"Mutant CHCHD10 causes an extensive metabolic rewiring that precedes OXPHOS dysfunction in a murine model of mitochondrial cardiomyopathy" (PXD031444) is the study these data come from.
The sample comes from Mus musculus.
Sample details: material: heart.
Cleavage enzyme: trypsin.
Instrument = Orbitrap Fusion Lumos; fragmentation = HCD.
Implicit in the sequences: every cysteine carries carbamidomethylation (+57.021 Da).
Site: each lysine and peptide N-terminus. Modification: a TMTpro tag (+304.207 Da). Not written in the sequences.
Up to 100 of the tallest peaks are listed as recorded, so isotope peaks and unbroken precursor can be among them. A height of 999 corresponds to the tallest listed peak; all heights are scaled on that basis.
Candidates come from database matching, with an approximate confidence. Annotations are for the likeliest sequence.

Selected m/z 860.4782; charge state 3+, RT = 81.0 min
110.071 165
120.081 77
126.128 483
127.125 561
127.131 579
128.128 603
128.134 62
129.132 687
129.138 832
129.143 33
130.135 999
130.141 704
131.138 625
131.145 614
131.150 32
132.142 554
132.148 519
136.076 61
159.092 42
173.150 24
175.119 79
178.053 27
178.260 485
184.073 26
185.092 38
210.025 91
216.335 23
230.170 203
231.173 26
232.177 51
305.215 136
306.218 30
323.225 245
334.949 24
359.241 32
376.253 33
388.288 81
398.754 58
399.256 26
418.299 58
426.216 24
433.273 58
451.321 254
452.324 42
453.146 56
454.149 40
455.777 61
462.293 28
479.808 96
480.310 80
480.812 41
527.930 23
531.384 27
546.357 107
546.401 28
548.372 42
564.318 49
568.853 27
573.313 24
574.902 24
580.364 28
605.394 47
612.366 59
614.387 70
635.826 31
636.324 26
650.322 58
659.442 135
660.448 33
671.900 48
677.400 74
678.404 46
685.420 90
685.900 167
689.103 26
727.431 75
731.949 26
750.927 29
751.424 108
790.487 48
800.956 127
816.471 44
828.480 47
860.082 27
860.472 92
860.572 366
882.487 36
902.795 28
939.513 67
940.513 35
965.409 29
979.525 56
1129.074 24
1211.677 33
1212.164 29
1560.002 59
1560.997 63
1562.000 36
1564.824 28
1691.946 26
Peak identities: y1 (451.321) | y2 (614.387) | y3 (685.420) | y4 (816.471) | y5 (979.525) | b3++ (462.293) | b5++ (568.853) | b6++ (612.366) | b7++ (685.900) | b8++ (751.424) | b9++ (800.956) | b10++ (882.487) | F immonium (120.081) | Y immonium (136.076) | cleaved tag (305.215) | tag reporter (126.128) | tag reporter (127.125) | tag reporter (127.131) | tag reporter (128.128) | tag reporter (128.134) | tag reporter (129.132) | tag reporter (129.138) | tag reporter (129.143) | tag reporter (130.135) | tag reporter (130.141) | tag reporter (131.138) | tag reporter (131.145) | tag reporter (131.150) | tag reporter (132.142) | tag reporter (132.148) | cleaved tag M+1 (306.218) | y1 M+1 (452.324)
Proposed sequence: EKGVNSFMVYMAYK - 99%
Chemical formula: C100[13C]21H190N20[15N]6O30S2; Calculated monoisotopic mass: 2578.4109 Da; Mass error: +0.7 ppm; Intensity explained: 68%; Bonds covered: 10 of 13; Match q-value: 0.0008; Protein's organism: Mus musculus; Order taken from the database: E1-G3, V4-N5